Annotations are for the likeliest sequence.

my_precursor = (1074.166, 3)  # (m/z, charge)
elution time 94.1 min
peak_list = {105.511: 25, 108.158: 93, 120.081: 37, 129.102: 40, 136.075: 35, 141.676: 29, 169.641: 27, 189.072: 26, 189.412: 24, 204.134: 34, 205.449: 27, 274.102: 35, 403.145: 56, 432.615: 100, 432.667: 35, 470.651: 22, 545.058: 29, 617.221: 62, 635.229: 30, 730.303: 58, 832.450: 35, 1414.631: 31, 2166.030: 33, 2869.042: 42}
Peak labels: 204.134: y2+ | 832.450: y8+ | 1414.631: y12+ | 274.102: b2+ | 403.145: b3+ | 635.229: b5+ | 129.102: y1-H2O+ | 617.221: b5-H2O+ | 730.303: b6-H2O+ | 120.081: Imm-F | 136.075: Imm-Y
Best candidate: [+57.0215]-SEEMTLAQLFLQSEAAYC[+57.0215]C[+57.0215]VSELGELGK
How sure: 35%

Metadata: The analysed material came from Mus musculus. Sample details: strain: C57BL/6J; material: hippocampus; time: 7 days after status epilepticus induction. The protease here was trypsin. Spectra were acquired on Q Exactive.